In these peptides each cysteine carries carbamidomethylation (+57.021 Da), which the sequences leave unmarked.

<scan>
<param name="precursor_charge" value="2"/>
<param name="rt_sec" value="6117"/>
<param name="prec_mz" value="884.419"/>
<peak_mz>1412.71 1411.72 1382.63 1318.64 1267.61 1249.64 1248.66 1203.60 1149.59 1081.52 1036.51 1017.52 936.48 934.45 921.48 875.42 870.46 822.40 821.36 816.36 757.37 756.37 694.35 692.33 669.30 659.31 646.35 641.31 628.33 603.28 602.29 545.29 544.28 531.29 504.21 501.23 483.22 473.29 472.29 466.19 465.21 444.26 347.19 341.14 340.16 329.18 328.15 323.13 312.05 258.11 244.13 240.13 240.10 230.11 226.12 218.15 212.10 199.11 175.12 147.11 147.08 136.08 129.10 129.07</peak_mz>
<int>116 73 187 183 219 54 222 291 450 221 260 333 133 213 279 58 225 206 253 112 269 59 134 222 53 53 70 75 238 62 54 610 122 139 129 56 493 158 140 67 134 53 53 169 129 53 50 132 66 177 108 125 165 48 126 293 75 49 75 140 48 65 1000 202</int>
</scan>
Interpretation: EQKDWFIEM[+15.9949]PTEAK (confidence 0.99)
Theoretical neutral mass: 1766.8185 Da
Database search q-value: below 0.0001
Assignments: 129.10 (y1-H2O); 147.11 (y1); 218.15 (y2); 230.11 (a2); 240.10 (b2-H2O); 258.11 (b2); 328.15 (internal-PTE); 329.18 (y3-H2O); 347.19 (y3); 483.22 (b4-H2O); 501.23 (b4); 545.29 (y5); 628.33 (y6-CH4SO); 669.30 (b5-H2O); 692.33 (y6); 757.37 (y7-CH4SO); 816.36 (b6-H2O); 821.36 (y7); 870.46 (y8-CH4SO); 875.42 (prec-H2O++); 934.45 (y8); 1017.52 (y9-CH4SO); 1081.52 (y9); 1203.60 (y10-CH4SO); 1267.61 (y10); 1318.64 (y11-CH4SO); 1382.63 (y11)

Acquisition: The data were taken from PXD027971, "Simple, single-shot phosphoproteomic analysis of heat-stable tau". The study covers Macaca mulatta and Rattus norvegicus. Enzymatic digestion was performed using trypsin. The experiment used Q Exactive as its mass spectrometer.